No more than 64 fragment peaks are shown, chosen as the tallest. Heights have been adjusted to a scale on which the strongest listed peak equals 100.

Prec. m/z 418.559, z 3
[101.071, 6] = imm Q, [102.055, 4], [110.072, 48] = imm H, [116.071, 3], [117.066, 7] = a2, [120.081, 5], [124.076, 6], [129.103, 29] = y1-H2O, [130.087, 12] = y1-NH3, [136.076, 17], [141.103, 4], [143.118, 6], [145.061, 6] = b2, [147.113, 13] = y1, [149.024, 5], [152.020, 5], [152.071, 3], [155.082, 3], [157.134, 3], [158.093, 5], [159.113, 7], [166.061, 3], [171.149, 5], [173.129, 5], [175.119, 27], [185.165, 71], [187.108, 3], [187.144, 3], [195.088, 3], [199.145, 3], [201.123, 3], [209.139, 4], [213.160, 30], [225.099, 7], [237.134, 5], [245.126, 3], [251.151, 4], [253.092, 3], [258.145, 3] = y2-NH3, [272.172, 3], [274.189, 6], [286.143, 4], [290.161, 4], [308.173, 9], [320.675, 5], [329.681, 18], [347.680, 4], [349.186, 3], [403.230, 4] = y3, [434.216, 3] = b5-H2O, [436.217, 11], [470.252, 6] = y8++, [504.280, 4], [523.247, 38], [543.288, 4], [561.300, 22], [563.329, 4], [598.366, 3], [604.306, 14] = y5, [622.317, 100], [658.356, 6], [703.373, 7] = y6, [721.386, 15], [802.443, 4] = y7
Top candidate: GSGIHVVSNQQK - high, 99%
Mods: none
Theoretical neutral mass: 1252.6524 Da
Measured neutral mass: 1252.655 Da
Residues whose order the peaks leave open: G1-S2, G3-I4, S8-N9

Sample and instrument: The enzyme used for digestion was trypsin. Spectra from Q Exactive.